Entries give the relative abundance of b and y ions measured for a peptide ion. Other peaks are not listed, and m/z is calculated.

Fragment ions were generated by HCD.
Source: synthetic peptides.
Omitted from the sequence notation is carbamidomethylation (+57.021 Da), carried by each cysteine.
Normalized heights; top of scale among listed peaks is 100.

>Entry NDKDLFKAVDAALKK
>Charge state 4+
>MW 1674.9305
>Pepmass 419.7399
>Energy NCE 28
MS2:
943.594  1 [y9];
932.484  3 [b8];
861.446  4 [b7];
815.499  16 [y8];
744.461  14 [y7];
733.352  21 [b6];
723.938  4 [y13++];
659.890  23 [y12++];
645.393  44 [y6];
644.830  4 [b12++];
609.312  18 [b11++];
602.377  8 [y11++];
586.283  30 [b5];
573.793  90 [b10++];
545.835  25 [y10++];
530.366  30 [y5];
521.303  100 [y14+++];
516.280  21 [b9++];
482.961  62 [y13+++];
473.199  40 [b4];
472.300  44 [y9++];
466.745  17 [b8++];
459.329  66 [y4];
440.262  9 [y12+++];
431.227  4 [b7++];
408.253  40 [y8++];
401.920  31 [y11+++];
388.292  94 [y3];
382.865  5 [b10+++];
372.734  16 [y7++];
364.225  9 [y10+++];
358.172  5 [b3];
323.200  10 [y6++];
315.203  12 [y9+++];
275.208  52 [y2];
265.687  100 [y5++];
230.168  32 [y4++];
230.077  16 [b2];
194.650  12 [y3++];
147.113  45 [y1]

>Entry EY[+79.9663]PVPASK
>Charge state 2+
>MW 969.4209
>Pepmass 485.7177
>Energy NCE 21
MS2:
598.356  26 [y6];
569.201  2 [b4];
501.303  2 [y5];
402.235  100 [y4];
373.080  11 [b2];
305.182  5 [y3];
299.682  2 [y6++];
234.145  5 [y2];
147.113  2 [y1]

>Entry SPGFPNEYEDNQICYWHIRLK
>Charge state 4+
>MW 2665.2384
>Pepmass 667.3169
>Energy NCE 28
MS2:
1288.698  4 [y9];
1175.614  22 [y8];
1136.453  8 [b10];
1021.426  11 [b9];
1015.584  12 [y7];
969.470  25 [y14++];
892.384  22 [b8];
887.938  82 [y13++];
852.520  18 [y6];
823.417  81 [y12++];
765.904  46 [y11++];
760.029  7 [y17+++];
729.320  100 [b7];
708.882  28 [y10++];
666.441  23 [y5];
646.649  4 [y14+++];
644.853  78 [y9++];
600.278  34 [b6];
588.311  72 [y8++];
529.382  21 [y4];
508.295  12 [y7++];
486.235  7 [b5];
430.238  3 [y9+++];
416.298  22 [y3];
389.182  49 [b4];
339.199  5 [y7+++];
333.724  4 [y5++];
260.197  4 [y2];
242.114  15 [b3];
185.092  12 [b2];
147.113  7 [y1]

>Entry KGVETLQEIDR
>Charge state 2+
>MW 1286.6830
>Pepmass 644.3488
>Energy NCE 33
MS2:
1159.595  93 [y10];
1113.579  6 [b10];
1102.574  24 [y9];
1003.505  60 [y8];
998.552  11 [b9];
885.468  7 [b8];
874.463  67 [y7];
773.415  40 [y6];
756.425  6 [b7];
660.331  37 [y5];
628.366  8 [b6];
532.273  23 [y4];
515.282  6 [b5];
499.779  6 [b9++];
414.235  14 [b4];
403.230  20 [y3];
290.146  11 [y2];
285.192  23 [b3];
186.124  18 [b2];
175.119  100 [y1]

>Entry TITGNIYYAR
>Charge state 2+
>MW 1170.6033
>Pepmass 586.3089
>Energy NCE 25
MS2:
957.479  100 [y8];
856.431  19 [y7];
799.410  6 [y6];
685.367  8 [y5];
600.335  2 [b6];
572.283  26 [y4];
535.785  2 [y9++];
487.251  2 [b5];
479.243  10 [y8++];
409.219  7 [y3];
316.187  7 [b3];
246.156  3 [y2];
215.139  41 [b2];
175.119  2 [y1]

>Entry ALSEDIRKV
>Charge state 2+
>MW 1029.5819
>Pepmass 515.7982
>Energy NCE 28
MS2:
959.552  2 [y8];
846.468  100 [y7];
785.415  2 [b7];
759.436  16 [y6];
630.393  17 [y5];
515.366  17 [y4];
480.280  21 [y8++];
457.259  2 [b8++];
423.738  54 [y7++];
402.282  5 [y3];
380.222  3 [y6++];
272.160  6 [b3];
246.181  2 [y2];
185.128  29 [b2]

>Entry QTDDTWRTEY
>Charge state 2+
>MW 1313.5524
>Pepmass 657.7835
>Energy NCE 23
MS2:
1186.501  23 [y9];
1133.486  9 [b9];
1085.453  81 [y8];
1004.443  9 [b8];
970.427  34 [y7];
903.396  11 [b7];
855.400  53 [y6];
754.352  100 [y5];
747.294  4 [b6];
593.754  4 [y9++];
568.273  81 [y4];
567.247  79 [b9++];
561.215  11 [b5];
485.717  4 [y7++];
460.167  6 [b4];
428.203  4 [y6++];
412.171  23 [y3];
345.140  6 [b3];
311.124  13 [y2];
230.114  38 [b2];
182.081  89 [y1]

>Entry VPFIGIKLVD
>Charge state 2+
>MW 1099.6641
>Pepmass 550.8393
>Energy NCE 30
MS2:
1001.603  9 [y9];
904.550  31 [y8];
757.482  34 [y7];
755.481  7 [b7];
644.398  40 [y6];
627.386  5 [b6];
587.376  5 [y5];
514.302  2 [b5];
501.305  100 [y9++];
474.292  12 [y4];
457.281  5 [b4];
452.779  2 [y8++];
378.244  3 [b7++];
346.197  2 [y3];
344.197  15 [b3];
197.128  24 [b2]

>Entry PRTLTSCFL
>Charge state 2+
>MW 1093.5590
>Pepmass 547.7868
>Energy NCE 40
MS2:
963.472  18 [b8];
816.403  88 [b7];
656.373  100 [b6];
569.341  67 [b5];
468.293  56 [b4];
355.209  22 [b3];
328.690  11 [b6++];
285.174  26 [b5++];
279.170  67 [y2];
254.161  49 [b2];
234.650  10 [b4++];
132.102  76 [y1]

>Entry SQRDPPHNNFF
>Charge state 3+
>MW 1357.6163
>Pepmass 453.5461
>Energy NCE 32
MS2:
818.390  10 [b7];
681.331  4 [b6];
597.276  8 [b10++];
584.279  12 [b5];
523.742  78 [b9++];
487.226  100 [b4];
466.720  47 [b8++];
409.699  29 [b7++];
372.199  6 [b3];
341.169  6 [b6++];
313.155  4 [y2];
292.643  5 [b5++];
244.117  7 [b4++];
216.098  3 [b2];
166.086  69 [y1]

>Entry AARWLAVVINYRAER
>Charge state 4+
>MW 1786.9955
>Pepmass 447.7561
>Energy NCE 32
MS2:
768.452  9 [b7];
669.383  32 [b6];
652.378  1 [y11++];
598.346  36 [b5];
595.836  40 [y10++];
572.993  8 [y14+++];
560.317  69 [y9++];
549.314  5 [y13+++];
510.783  100 [y8++];
485.262  10 [b4];
461.249  53 [y7++];
404.707  14 [y6++];
375.199  2 [y3];
347.685  2 [y5++];
335.195  2 [b6++];
299.677  2 [b5++];
299.183  7 [b3];
243.135  2 [b4++];
175.119  15 [y1];
143.081  1 [b2]